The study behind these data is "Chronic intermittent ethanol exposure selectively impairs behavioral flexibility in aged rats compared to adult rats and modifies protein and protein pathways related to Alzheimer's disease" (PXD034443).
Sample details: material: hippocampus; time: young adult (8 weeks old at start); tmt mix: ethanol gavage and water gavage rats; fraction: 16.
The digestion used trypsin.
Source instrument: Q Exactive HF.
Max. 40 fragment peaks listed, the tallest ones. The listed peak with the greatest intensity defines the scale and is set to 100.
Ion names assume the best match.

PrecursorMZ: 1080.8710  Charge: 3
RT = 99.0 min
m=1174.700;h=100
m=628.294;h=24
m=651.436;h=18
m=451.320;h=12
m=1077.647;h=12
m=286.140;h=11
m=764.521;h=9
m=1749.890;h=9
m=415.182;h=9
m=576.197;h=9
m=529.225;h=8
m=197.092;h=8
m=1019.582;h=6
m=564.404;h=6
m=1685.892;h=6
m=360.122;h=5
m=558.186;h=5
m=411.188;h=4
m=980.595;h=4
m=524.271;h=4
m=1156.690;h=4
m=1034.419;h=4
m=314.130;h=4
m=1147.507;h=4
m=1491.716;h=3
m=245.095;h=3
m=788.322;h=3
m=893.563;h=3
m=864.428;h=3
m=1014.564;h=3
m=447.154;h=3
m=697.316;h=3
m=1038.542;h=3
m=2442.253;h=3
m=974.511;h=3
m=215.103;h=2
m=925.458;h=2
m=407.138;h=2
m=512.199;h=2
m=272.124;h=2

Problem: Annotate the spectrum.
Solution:
m/z 451.32: y1
m/z 564.40: y2
m/z 651.44: y3
m/z 764.52: y4
m/z 893.56: y5
m/z 980.60: y6
m/z 1077.65: y7
m/z 1174.70: y8
m/z 1749.89: y13
m/z 1038.54: y16(2+)
m/z 215.10: b2
m/z 286.14: b3
m/z 415.18: b4
m/z 529.23: b5
m/z 628.29: b6
m/z 788.32: b7
m/z 1491.72: b13
m/z 1156.69: y8-H2O
m/z 1685.89: y13-CH4SO
m/z 197.09: b2-H2O
m/z 512.20: b5-NH3
m/z 1034.42: b9-H2O
m/z 1147.51: b10-H2O
m/z 245.10: int. PM[Oxidation]
m/z 272.12: int. AAE
m/z 360.12: int. PM[Oxidation]D
m/z 411.19: int. SEPP
m/z 447.15: int. PM[Oxidation]DS
m/z 524.27: int. PPSEI
m/z 576.20: int. PM[Oxidation]DSE

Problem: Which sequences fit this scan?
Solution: [Acetyl]-TAAENVC[Carbamidomethyl]YTLINVPM[Oxidation]DSEPPSEISLK[TMTpro] (confident, 99%)

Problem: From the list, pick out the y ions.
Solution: y1, y2, y3, y4, y5, y6, y7, y8, y13 and y16.

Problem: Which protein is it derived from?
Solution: Coatomer subunit beta (Copb1, P23514), residues 2 to 27.

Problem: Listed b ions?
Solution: b2, b3, b4, b5, b6, b7 and b13.

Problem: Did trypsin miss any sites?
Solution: Count: 0.